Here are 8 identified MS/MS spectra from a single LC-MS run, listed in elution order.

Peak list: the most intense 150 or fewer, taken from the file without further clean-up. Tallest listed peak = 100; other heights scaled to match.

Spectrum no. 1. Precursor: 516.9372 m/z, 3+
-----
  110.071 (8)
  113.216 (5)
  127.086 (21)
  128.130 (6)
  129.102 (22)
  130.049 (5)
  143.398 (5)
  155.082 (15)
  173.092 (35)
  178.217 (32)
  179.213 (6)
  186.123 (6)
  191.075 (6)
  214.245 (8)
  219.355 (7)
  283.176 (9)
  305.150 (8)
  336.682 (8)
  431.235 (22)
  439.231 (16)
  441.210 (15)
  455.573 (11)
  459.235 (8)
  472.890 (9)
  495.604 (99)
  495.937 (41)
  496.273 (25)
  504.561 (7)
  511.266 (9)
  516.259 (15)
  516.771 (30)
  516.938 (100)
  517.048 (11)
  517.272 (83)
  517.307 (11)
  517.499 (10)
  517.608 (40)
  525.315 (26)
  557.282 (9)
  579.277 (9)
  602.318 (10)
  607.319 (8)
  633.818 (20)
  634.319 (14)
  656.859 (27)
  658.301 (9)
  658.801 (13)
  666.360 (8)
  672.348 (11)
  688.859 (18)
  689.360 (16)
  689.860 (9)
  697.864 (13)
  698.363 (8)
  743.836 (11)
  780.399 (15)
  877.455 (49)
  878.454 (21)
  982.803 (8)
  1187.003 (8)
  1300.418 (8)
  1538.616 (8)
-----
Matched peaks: 173.09 [y2 +PG]; 441.21 [y6]; 666.36 [y8 +PK]; 780.40 [y10 +GG]; 877.46 [y11 +P]; 439.23 [y11^2]; 633.82 [y15^2]; 697.86 [y16^2 +K]; 155.08 [b2 +GP]; 283.18 [b3 +K]; 525.32 [b6 +GGK]; 672.35 [b7 +M(ox)]; 336.68 [b7^2]; 688.86 [b16^2]; 127.09 [a2]; 495.60 [precursor-64^3]; 511.27 [precursor-17^3]; 516.94 [precursor^3]; 186.12 [internal KG]; 495.94 [precursor-64^3 M+1]; 496.27 [precursor-64^3 M+2]; 517.27 [precursor^3 M+1]; 517.61 [precursor^3 M+2]; 634.32 [y15^2 M+1]; 689.36 [b16^2 M+1]; 689.86 [b16^2 M+2]; 698.36 [y16^2 M+1]; 878.45 [y11 M+1]
Top hit: GPKGGKM(ox)PGGPKPGGGPG
Confidence: 0.90
Runners-up: -
Modified residues: oxidation on M7 | Chemical formula: C66H109N21O20S | Intensity explained: 66% | Taxon: Homo sapiens

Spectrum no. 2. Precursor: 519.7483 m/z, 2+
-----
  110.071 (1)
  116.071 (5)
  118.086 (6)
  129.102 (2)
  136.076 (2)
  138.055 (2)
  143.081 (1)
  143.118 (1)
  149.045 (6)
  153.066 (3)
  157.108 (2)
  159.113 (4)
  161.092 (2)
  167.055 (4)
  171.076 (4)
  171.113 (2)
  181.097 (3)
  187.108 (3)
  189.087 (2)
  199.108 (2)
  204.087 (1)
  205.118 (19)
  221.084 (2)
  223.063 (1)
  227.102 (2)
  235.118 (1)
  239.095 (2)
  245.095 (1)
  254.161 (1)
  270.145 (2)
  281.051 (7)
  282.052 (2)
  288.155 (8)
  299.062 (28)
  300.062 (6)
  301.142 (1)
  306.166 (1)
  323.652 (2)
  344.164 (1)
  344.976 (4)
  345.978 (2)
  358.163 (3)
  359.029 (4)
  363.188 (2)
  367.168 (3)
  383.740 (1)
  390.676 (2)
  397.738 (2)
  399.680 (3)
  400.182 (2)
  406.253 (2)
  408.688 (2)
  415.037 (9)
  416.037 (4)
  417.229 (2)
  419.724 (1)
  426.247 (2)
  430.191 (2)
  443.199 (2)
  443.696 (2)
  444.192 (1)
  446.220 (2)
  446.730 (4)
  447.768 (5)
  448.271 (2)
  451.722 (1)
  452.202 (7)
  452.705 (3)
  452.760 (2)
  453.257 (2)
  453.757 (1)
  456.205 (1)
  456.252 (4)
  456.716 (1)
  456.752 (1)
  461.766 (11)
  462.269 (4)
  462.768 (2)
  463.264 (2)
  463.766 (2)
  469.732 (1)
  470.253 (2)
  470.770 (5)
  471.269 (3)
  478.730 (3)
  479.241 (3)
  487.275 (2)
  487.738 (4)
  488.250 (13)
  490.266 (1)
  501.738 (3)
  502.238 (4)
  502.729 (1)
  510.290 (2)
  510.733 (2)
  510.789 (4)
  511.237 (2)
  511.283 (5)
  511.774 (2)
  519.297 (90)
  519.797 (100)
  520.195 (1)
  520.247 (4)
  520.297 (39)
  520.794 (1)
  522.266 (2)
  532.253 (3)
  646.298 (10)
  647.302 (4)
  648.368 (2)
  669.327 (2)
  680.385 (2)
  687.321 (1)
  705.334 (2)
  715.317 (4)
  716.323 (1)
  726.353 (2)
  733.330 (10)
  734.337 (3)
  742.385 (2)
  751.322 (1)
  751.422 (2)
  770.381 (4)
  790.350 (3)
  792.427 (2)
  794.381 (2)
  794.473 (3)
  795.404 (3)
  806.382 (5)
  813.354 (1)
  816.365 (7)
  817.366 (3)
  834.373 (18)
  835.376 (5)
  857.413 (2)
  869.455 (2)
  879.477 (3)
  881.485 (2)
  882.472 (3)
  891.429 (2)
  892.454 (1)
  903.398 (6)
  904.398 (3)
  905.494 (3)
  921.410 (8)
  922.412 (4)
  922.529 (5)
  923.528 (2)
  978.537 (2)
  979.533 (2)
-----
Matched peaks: 118.09 [y1 +V]; 205.12 [y2 +S]; 306.17 [y3 +T]; 417.23 [b3 +RLM(ox)]; 532.25 [b4 +D]; 646.30 [b5 +N]; 323.65 [b5^2]; 733.33 [b6 +S]; 367.17 [b6^2]; 834.37 [b7 +T]; 921.41 [b8 +S]; 187.11 [y2-18]; 288.16 [y3-18]; 669.33 [b6-64]; 715.32 [b6-18]; 358.16 [b6-18^2]; 770.38 [b7-64]; 816.37 [b7-18]; 408.69 [b7-18^2]; 857.41 [b8-64]; 903.40 [b8-18]; 452.20 [b8-18^2]; 705.33 [a6]; 806.38 [a7]; 511.24 [precursor-17^2]; 452.71 [b8-18^2 M+1]; 647.30 [b5 M+1]; 716.32 [b6-18 M+1]; 734.34 [b6 M+1]; 817.37 [b7-18 M+1]; 835.38 [b7 M+1]; 904.40 [b8-18 M+1]; 922.41 [b8 M+1]
Top hit: RLM(ox)DNSTSV
Confidence: 0.99
Runners-up: -
Modified residues: oxidation on M3 | Chemical formula: C40H71N13O17S | Intensity explained: 23% | Taxon: Homo sapiens

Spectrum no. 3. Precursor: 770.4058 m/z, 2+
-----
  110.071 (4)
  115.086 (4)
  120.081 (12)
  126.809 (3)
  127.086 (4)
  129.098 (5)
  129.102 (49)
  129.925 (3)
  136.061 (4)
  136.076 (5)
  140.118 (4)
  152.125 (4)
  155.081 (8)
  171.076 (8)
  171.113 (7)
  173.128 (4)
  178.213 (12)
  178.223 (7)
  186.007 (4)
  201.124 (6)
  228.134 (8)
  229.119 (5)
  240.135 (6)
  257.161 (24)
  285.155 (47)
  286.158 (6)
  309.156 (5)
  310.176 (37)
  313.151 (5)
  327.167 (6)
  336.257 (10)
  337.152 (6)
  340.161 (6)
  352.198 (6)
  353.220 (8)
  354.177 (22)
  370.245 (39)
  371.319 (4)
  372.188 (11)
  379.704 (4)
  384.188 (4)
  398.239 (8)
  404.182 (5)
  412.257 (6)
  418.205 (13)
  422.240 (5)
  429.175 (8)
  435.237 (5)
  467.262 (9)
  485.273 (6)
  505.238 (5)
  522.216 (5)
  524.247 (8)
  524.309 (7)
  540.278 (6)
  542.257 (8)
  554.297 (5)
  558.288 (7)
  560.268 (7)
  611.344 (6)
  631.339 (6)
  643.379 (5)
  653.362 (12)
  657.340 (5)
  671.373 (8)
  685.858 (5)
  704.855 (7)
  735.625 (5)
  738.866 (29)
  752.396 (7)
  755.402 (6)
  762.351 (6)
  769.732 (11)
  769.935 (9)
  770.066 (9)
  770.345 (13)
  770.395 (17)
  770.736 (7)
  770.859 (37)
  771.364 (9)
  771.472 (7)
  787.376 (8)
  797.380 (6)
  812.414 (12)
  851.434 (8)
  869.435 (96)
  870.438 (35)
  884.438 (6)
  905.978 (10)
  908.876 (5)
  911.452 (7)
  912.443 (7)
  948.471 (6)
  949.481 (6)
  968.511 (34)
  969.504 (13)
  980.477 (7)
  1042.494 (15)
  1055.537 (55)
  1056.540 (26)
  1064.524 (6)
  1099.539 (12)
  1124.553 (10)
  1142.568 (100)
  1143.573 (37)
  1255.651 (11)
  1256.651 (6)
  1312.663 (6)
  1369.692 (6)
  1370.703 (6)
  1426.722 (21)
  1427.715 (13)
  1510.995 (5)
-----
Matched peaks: 310.18 [y2 +KY]; 524.31 [y4 +TI]; 611.34 [y5 +S]; 755.40 [y7 +GS]; 812.41 [y8 +G]; 869.44 [y9 +G]; 968.51 [y10 +V]; 1055.54 [y11 +S]; 1142.57 [y12 +S]; 1255.65 [y13 +L]; 1312.66 [y14 +G]; 1369.69 [y15 +G]; 1426.72 [y16 +G]; 171.11 [b2 +IG]; 228.13 [b3 +G]; 285.16 [b4 +G]; 398.24 [b5 +L]; 485.27 [b6 +S]; 671.37 [b8 +SV]; 851.43 [y9-18]; 1124.55 [y12-18]; 704.86 [y16-18^2]; 467.26 [b6-18]; 554.30 [b7-18]; 653.36 [b8-18]; 911.45 [b12-18]; 1099.54 [b14-18]; 257.16 [a4]; 370.25 [a5]; 643.38 [a8]; 173.13 [internal LS-28]; 201.12 [internal LS]; 136.08 [Y immonium]; 286.16 [b4 M+1]; 870.44 [y9 M+1]; 1056.54 [y11 M+1]; 1143.57 [y12 M+1]; 1256.65 [y13 M+1]; 1370.70 [y15 M+1]; 1427.72 [y16 M+1]
Top hit: IGGGLSSVGGGSSTIKY
Confidence: 0.99
Runners-up: -
Modified residues: none | Chemical formula: C66H110N18O24 | Intensity explained: 55%

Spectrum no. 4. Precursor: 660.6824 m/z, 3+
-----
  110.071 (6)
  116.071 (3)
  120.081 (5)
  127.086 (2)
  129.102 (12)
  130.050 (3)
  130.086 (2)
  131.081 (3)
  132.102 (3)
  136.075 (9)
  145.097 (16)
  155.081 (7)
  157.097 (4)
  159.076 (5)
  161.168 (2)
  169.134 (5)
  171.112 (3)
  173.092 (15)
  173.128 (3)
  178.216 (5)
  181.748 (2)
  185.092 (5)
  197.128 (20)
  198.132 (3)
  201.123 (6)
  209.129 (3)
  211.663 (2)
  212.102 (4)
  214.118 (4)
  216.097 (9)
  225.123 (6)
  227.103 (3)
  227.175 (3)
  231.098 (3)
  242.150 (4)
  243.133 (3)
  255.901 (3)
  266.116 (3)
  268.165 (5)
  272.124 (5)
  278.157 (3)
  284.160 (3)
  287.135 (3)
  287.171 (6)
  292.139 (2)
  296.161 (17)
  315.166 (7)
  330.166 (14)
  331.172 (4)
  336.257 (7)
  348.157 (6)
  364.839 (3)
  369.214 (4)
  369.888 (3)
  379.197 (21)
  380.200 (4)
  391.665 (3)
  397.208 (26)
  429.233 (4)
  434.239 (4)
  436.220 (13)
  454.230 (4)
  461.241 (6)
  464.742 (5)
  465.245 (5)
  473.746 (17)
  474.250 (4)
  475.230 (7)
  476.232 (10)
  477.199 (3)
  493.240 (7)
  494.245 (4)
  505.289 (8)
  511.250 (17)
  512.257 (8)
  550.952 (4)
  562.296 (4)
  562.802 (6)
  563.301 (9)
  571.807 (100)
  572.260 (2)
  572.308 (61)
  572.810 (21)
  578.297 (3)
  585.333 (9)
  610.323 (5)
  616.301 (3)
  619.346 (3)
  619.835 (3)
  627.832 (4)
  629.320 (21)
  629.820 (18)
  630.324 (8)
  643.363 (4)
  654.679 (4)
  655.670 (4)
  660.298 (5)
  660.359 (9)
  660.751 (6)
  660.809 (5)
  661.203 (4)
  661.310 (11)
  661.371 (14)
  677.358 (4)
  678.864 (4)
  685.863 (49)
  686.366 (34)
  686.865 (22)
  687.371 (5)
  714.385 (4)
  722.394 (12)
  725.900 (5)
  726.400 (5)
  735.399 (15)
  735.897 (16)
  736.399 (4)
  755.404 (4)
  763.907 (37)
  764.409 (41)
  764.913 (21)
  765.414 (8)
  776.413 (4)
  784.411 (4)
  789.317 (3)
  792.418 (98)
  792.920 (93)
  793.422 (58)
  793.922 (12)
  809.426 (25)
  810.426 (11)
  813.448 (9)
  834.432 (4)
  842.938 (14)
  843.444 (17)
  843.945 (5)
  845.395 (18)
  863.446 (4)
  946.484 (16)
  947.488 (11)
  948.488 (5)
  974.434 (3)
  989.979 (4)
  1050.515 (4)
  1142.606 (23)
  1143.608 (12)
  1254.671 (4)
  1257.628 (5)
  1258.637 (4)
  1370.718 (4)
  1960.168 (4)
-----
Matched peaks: 330.17 [y3 +PVD]; 429.23 [y4 +V]; 585.33 [y5 +R]; 722.39 [y6 +H]; 809.43 [y7 +S]; 946.48 [y8 +H]; 473.75 [y8^2]; 1142.61 [y10 +PV]; 571.81 [y10^2]; 1257.63 [y11 +D]; 629.32 [y11^2]; 1370.72 [y12 +I]; 685.86 [y12^2]; 735.40 [y13^2 +V]; 763.91 [y14^2 +G]; 792.42 [y15^2 +G]; 842.94 [y16^2 +T]; 562.30 [y16^3]; 225.12 [b2 +(pyro)-QI]; 296.16 [b3 +A]; 397.21 [b4 +T]; 454.23 [b5 +G]; 511.25 [b6 +G]; 610.32 [b7 +V]; 464.74 [y8-18^2]; 562.80 [y10-18^2]; 834.43 [y16-17^2]; 379.20 [b4-18]; 436.22 [b5-18]; 493.24 [b6-18]; 197.13 [a2]; 268.17 [a3]; 369.21 [a4]; 654.68 [precursor-18^3]; 129.10 [internal GV-28]; 131.08 [internal TG-28]; 145.10 [internal AT-28]; 155.08 [internal AT-18]; 157.10 [internal GV]; 159.08 [internal TG]; 173.09 [internal AT]; 214.12 [internal GGV]; 216.10 [internal TGG]; 287.14 [internal ATGG]; 315.17 [internal TGGV]; 110.07 [H immonium]; 198.13 [a2 M+1]; 331.17 [y3 M+1]; 380.20 [b4-18 M+1]; 465.25 [y8-18^2 M+1]; 474.25 [y8^2 M+1]; 494.25 [b6-18 M+1]; 512.26 [b6 M+1]; 572.31 [y10^2 M+1]; 572.81 [y10^2 M+2]; 629.82 [y11^2 M+1]; 630.32 [y11^2 M+2]; 686.37 [y12^2 M+1]; 686.87 [y12^2 M+2]; 687.37 [y12^2 M+3]; 735.90 [y13^2 M+1]; 736.40 [y13^2 M+2]; 764.41 [y14^2 M+1]; 764.91 [y14^2 M+2]; 765.41 [y14^2 M+3]; 792.92 [y15^2 M+1]; 793.42 [y15^2 M+2]; 793.92 [y15^2 M+3]; 810.43 [y7 M+1]; 843.44 [y16^2 M+1]; 843.95 [y16^2 M+2]; 947.49 [y8 M+1]; 948.49 [y8 M+2]; 1143.61 [y10 M+1]; 1258.64 [y11 M+1]
Top hit: (pyro)-QIATGGVIDPVHSHRVPVD
Confidence: 0.99
Runners-up: -
Modified residues: cyclisation to pyroglutamate on the N-terminus | Chemical formula: C87H138N26O27 | Intensity explained: 78%

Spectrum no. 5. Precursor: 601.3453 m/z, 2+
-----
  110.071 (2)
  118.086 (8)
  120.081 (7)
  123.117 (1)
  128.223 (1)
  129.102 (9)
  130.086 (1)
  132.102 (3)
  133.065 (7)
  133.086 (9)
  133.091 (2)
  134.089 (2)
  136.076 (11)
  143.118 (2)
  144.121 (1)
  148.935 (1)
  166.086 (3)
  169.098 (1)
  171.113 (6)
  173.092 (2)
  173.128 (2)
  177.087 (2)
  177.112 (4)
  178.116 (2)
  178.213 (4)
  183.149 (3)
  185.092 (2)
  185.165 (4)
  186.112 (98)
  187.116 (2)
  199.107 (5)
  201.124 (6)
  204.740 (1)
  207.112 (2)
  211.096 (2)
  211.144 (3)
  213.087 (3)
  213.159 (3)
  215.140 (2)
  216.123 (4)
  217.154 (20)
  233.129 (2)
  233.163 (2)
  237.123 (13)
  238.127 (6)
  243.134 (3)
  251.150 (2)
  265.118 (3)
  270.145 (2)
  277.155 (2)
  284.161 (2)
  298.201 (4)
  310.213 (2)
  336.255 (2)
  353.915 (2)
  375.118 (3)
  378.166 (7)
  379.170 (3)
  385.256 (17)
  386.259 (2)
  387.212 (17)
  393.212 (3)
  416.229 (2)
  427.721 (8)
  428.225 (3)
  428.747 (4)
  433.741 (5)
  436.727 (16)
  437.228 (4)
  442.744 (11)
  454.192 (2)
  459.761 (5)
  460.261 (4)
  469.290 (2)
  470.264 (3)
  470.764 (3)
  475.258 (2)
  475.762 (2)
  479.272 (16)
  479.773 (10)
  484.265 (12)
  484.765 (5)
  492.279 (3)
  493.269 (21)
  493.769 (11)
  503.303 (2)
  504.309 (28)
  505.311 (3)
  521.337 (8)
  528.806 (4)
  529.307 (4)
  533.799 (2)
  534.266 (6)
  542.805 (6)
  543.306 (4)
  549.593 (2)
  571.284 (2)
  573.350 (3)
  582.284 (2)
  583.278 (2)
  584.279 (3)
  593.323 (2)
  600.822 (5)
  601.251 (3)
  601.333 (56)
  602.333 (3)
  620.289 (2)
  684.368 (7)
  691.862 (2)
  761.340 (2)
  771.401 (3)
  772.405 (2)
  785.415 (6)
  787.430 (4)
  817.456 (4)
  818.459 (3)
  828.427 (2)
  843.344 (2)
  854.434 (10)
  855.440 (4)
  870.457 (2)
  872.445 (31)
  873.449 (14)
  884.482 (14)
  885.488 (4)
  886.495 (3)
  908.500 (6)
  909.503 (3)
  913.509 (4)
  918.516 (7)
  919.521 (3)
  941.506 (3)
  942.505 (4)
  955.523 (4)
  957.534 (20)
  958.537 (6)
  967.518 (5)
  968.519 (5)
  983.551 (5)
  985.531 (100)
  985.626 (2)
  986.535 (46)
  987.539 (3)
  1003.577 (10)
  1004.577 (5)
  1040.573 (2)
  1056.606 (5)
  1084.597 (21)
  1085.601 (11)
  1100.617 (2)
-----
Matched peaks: 118.09 [y1 +V]; 217.15 [y2 +V]; 1003.58 [y9]; 199.11 [b2 +TP]; 571.28 [b5 +SER]; 684.37 [b6 +I]; 785.42 [b7 +T]; 393.21 [b7^2]; 872.45 [b8 +S]; 436.73 [b8^2]; 985.53 [b9 +L]; 493.27 [b9^2]; 1084.60 [b10 +V]; 542.81 [b10^2]; 854.43 [b8-18]; 427.72 [b8-18^2]; 967.52 [b9-18]; 484.27 [b9-18^2]; 533.80 [b10-18^2]; 171.11 [a2]; 957.53 [a9]; 1056.61 [a10]; 173.13 [internal SL-28]; 185.09 [internal PS]; 185.17 [internal LV-28]; 201.12 [internal SL]; 213.16 [internal LV]; 215.14 [internal IT]; 428.23 [b8-18^2 M+1]; 437.23 [b8^2 M+1]; 484.77 [b9-18^2 M+1]; 493.77 [b9^2 M+1]; 543.31 [b10^2 M+1]; 855.44 [b8-18 M+1]; 873.45 [b8 M+1]; 958.54 [a9 M+1]; 968.52 [b9-18 M+1]; 986.54 [b9 M+1]; 987.54 [b9 M+2]; 1004.58 [y9 M+1]; 1085.60 [b10 M+1]
Top hit: TPSERITSLVV
Confidence: 0.99
Runners-up: -
Modified residues: none | Chemical formula: C52H92N14O18 | Intensity explained: 44% | Taxon: Homo sapiens

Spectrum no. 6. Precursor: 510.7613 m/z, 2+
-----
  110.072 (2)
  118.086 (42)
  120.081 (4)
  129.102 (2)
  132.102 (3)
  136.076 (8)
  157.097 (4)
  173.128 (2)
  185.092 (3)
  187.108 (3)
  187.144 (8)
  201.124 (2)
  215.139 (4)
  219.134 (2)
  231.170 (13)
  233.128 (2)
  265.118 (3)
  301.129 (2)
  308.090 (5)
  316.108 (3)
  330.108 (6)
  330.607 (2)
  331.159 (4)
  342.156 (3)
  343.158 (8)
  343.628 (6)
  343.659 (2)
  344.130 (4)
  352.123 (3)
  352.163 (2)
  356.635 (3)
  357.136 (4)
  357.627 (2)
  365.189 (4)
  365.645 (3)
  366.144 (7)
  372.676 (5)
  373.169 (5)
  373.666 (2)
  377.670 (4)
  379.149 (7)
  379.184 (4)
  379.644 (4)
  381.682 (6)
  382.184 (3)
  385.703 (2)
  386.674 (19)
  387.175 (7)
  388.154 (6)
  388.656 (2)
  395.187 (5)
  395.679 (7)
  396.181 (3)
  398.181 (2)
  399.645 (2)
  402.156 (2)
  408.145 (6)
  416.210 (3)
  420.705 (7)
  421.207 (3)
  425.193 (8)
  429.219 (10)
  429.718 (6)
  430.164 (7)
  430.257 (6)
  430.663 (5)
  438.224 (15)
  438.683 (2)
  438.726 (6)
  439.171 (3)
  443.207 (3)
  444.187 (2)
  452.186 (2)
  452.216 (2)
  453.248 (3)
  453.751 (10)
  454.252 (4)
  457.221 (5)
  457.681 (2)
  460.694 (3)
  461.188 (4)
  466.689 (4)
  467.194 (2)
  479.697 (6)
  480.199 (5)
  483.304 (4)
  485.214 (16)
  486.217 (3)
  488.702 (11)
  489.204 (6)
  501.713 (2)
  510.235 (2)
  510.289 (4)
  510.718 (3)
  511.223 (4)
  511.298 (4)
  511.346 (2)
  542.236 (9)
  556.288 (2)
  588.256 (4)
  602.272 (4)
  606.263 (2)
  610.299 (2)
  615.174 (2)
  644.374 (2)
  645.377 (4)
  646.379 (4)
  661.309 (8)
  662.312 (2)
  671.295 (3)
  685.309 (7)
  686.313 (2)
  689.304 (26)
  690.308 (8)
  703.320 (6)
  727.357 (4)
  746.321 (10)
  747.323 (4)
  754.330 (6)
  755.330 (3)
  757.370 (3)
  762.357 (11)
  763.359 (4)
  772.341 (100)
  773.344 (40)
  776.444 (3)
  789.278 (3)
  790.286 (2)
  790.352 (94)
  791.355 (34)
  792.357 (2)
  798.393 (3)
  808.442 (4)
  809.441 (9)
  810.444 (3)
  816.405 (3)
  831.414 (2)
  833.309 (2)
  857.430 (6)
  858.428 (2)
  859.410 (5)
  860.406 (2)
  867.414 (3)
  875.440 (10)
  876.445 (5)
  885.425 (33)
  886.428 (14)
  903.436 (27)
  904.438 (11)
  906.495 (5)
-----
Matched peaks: 118.09 [y1 +V]; 231.17 [y2 +I]; 185.09 [b2 +SP]; 485.21 [b4 +YH]; 542.24 [b5 +G]; 689.30 [b6 +F]; 790.35 [b7 +T]; 395.68 [b7^2]; 903.44 [b8 +I]; 671.30 [b6-18]; 772.34 [b7-18]; 386.67 [b7-18^2]; 885.43 [b8-18]; 157.10 [a2]; 457.22 [a4]; 661.31 [a6]; 762.36 [a7]; 875.44 [a8]; 187.14 [internal TI-28]; 215.14 [internal TI]; 301.13 [internal YH]; 342.16 [internal HGF]; 398.18 [internal PYH]; 443.21 [internal HGFT]; 602.27 [internal PYHGF]; 703.32 [internal PYHGFT]; 110.07 [H immonium]; 120.08 [F immonium]; 136.08 [Y immonium]; 387.18 [b7-18^2 M+1]; 396.18 [b7^2 M+1]; 486.22 [b4 M+1]; 662.31 [a6 M+1]; 690.31 [b6 M+1]; 763.36 [a7 M+1]; 773.34 [b7-18 M+1]; 791.36 [b7 M+1]; 792.36 [b7 M+2]; 876.45 [a8 M+1]; 886.43 [b8-18 M+1]; 904.44 [b8 M+1]
Top hit: SPYHGFTIV
Confidence: 0.99
Runners-up: -
Modified residues: none | Chemical formula: C49H69N11O13 | Intensity explained: 58% | Taxon: Homo sapiens

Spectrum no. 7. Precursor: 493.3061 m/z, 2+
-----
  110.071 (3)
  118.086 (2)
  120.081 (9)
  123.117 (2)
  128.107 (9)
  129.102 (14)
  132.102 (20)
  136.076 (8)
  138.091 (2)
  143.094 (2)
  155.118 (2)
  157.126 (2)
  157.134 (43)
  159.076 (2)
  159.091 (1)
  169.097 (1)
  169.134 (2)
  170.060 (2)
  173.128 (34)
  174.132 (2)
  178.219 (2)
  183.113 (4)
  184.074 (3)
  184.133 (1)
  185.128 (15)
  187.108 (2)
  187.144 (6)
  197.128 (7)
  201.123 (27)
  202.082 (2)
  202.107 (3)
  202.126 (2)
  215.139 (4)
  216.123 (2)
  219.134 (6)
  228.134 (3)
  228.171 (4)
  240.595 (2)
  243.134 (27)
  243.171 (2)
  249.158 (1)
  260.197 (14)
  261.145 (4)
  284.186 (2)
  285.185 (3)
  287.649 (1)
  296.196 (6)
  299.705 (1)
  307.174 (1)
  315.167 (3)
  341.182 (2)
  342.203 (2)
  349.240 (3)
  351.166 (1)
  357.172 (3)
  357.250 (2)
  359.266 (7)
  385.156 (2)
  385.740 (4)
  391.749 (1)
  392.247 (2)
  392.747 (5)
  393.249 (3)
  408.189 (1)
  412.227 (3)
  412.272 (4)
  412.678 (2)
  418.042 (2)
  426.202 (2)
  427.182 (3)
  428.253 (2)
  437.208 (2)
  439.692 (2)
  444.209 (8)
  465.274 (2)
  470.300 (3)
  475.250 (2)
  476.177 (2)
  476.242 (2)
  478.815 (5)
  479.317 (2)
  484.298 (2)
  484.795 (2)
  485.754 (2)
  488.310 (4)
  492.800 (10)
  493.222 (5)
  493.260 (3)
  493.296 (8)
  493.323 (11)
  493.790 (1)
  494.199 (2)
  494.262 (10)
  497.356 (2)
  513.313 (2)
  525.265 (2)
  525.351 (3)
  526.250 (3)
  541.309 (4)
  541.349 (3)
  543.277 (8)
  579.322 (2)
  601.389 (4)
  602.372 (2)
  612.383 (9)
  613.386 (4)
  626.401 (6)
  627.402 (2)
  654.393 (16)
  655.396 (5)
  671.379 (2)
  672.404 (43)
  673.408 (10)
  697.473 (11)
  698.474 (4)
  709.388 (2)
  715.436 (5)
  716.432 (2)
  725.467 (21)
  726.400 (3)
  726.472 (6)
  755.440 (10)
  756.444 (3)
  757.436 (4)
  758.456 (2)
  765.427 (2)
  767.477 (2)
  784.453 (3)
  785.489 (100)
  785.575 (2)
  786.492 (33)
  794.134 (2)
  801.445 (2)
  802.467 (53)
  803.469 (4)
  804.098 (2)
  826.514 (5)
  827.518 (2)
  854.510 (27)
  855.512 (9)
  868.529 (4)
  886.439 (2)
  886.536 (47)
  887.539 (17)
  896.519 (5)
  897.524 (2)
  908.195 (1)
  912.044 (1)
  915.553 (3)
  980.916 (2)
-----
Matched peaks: 132.10 [y1 +L]; 261.15 [y2 +E]; 672.40 [y6]; 785.49 [y7 +I]; 886.54 [y8 +T]; 201.12 [b2 +VT]; 541.35 [b5 +IAR]; 612.38 [b6 +A]; 725.47 [b7 +I]; 854.51 [b8 +E]; 243.13 [y2-18]; 654.39 [y6-18]; 767.48 [y7-18]; 868.53 [y8-18]; 183.11 [b2-18]; 296.20 [b3-18]; 173.13 [a2]; 697.47 [a7]; 826.51 [a8]; 484.30 [precursor-18^2]; 484.80 [precursor-17^2]; 187.14 [internal TI-28]; 197.13 [internal TI-18]; 215.14 [internal TI]; 174.13 [a2 M+1]; 202.13 [b2 M+1]; 613.39 [b6 M+1]; 655.40 [y6-18 M+1]; 673.41 [y6 M+1]; 698.47 [a7 M+1]; 726.47 [b7 M+1]; 786.49 [y7 M+1]; 827.52 [a8 M+1]; 855.51 [b8 M+1]; 887.54 [y8 M+1]
Top hit: VTIARAIEL
Confidence: 0.99
Runners-up: -
Modified residues: none | Chemical formula: C44H80N12O13 | Intensity explained: 53% | Taxon: Homo sapiens
Probably co-isolated: ALSNLEVKL/2 at m/z 493.80, with 185.13 [b2]; 260.20 [y2]; 359.27 [y3]; 488.31 [y4]; 601.39 [y5]; 715.44 [y6]; 802.47 [y7]; 915.55 [y8]

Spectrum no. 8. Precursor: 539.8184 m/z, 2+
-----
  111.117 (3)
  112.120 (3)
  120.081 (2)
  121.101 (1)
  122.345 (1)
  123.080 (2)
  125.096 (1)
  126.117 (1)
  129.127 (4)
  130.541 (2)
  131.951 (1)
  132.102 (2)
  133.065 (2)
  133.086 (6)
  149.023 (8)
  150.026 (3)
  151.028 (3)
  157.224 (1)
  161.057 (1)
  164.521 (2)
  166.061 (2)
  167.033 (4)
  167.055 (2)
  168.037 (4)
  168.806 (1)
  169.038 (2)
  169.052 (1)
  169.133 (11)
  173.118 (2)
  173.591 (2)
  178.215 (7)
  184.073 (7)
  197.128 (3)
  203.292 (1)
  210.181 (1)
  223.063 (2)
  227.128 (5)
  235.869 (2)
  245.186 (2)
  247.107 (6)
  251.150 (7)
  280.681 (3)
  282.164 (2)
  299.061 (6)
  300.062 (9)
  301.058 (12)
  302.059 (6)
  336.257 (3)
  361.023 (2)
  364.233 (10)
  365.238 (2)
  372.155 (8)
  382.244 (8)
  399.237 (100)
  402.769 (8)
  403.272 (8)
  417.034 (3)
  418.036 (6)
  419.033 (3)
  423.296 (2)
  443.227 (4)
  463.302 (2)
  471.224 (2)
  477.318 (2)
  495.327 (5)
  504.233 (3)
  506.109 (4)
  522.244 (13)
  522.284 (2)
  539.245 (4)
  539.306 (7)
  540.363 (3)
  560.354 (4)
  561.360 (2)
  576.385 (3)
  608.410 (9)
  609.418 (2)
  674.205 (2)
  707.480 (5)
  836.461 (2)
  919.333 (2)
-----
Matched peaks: 132.10 [y1 +I]; 245.19 [y2 +L]; 382.24 [y3 +H]; 495.33 [y4 +I]; 608.41 [y5 +I]; 707.48 [y6 +V]; 402.77 [y7^2 +P]; 372.16 [b3 +(pyro)-QYP]; 471.22 [b4 +V]; 364.23 [y3-18]; 477.32 [y4-18]; 247.11 [a2]; 443.23 [a4]; 365.24 [y3-18 M+1]; 403.27 [y7^2 M+1]; 609.42 [y5 M+1]
Top hit: (pyro)-QYPVIIHLI
Confidence: 0.90
Runners-up: -
Modified residues: cyclisation to pyroglutamate on the N-terminus | Chemical formula: C54H83N11O12 | Intensity explained: 20% | Taxon: Homo sapiens

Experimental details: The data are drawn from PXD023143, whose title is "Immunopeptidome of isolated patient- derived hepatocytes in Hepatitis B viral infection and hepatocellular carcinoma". This sample is of Homo sapiens origin. Sample details: extract: HLA-I bound peptides (immunoprecipitation). Undigested sample; no protease applied. Run on Orbitrap Fusion Lumos, fragmented with HCD.